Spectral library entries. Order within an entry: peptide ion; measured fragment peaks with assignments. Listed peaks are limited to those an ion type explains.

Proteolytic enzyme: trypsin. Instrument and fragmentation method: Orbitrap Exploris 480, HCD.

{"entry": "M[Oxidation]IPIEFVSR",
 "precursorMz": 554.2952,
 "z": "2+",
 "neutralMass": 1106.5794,
 "mz_values": [102.055,120.081,158.092,175.119,183.149,211.144,233.132,261.126,361.216,424.237,508.289,637.331,733.393,750.415,847.466],
 "intensity_values": [7,23,13,11,12,6,78,11,4,12,6,14,7,6,100],
 "ion": ["immonium E","immonium F","y1-NH3","y1","int(IP-CO)","int(IP)","a2","b2","y3","y7++","y4","y5","y6-NH3","y6","y7"]}
Conf.: 0.99

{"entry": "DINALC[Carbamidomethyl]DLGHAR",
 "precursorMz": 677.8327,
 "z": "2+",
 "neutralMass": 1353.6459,
 "mz_values": [110.071,158.092,175.119,201.123,229.118,266.123,343.160,414.191,440.235,553.324,563.775,668.348,668.826,828.376,941.460,1012.501,1126.545],
 "intensity_values": [18,21,82,76,29,28,59,45,13,21,13,24,14,100,57,40,29],
 "ion": ["immonium H","y1-NH3","y1","a2","b2","int(GHA)","b3","b4","y4","y5","y10++","y6","prec-H2O++","y7","y8","y9","y10"]}
Conf.: 0.99

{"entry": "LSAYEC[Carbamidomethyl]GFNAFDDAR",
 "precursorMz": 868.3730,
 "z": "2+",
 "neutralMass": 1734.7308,
 "mz_values": [120.081,133.043,136.076,173.128,175.119,183.113,201.123,207.113,235.108,246.156,254.149,265.118,272.160,290.080,293.112,322.139,361.184,364.149,407.228,435.223,451.182,453.142,476.212,536.273,546.256,564.265,586.745,623.278,694.314,724.296,732.799,791.330,808.357,955.425,995.416,1012.447,1113.473,1155.453,1172.479,1283.507,1301.520,1464.582,1535.616,1622.651],
 "intensity_values": [4,4,39,17,10,28,21,20,15,49,60,6,22,5,20,10,19,7,22,7,13,7,20,5,4,7,7,30,30,4,4,5,47,23,4,82,4,7,100,10,67,22,9,4],
 "ion": ["immonium F","immonium C(cam)","immonium Y","a2","y1","b2-H2O","b2","int(AY-CO)","int(AY)","y2","b3-H2O","int(YE-CO)","b3","int(EC[Carbamidomethyl])","int(YE)","int(SAY)","y3","int(AYE)","a4","b4","int(SAYE)","int(YEC[Carbamidomethyl])","y4","a5","b5-H2O","b5","y10++","y5","y6","b6","y12++","y7-NH3","y7","y8","y9-NH3","y9","b10","y10-NH3","y10","y11-H2O","y11","y12","y13","y14"]}
Conf.: 0.99